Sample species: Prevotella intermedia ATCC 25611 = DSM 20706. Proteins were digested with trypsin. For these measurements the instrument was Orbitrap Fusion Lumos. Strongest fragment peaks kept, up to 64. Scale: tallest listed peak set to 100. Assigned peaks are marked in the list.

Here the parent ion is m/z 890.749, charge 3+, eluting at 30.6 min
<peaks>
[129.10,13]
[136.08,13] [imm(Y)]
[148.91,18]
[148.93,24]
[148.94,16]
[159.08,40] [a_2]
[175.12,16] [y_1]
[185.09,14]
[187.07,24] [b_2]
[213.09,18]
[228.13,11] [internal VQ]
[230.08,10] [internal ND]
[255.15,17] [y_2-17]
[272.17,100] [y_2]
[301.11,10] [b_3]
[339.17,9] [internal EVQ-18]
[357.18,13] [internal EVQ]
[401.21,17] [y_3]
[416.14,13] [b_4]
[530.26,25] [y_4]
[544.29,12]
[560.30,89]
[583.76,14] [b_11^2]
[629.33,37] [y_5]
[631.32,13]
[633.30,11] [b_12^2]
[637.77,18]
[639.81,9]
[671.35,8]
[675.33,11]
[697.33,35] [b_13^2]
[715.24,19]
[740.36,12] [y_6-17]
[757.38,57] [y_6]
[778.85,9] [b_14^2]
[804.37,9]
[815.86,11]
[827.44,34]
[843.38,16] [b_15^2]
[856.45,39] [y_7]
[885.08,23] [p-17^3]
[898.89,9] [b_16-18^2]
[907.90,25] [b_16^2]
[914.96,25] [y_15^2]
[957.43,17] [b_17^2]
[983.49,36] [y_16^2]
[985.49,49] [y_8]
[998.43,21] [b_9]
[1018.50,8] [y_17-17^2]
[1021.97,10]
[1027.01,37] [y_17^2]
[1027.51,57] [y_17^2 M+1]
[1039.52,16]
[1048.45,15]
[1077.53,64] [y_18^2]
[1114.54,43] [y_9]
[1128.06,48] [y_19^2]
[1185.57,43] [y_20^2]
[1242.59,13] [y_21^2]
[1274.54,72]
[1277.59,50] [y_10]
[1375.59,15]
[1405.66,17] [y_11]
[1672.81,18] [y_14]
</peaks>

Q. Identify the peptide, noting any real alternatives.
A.
- DANDTTSHRPAVQYEEVQVEEPR (99%)
Probably co-isolated: GVKC[Carbamidomethyl]VSPVPDPSATPEDEEDPQSTK (3+, m/z 890.41): b_5 544.29, y_5 560.30, b_6 631.32, y_6 675.33, y_7 804.37, b_8 827.44, b_10 1039.52, y_9 1048.45, y_11 1274.54, y_12 1375.59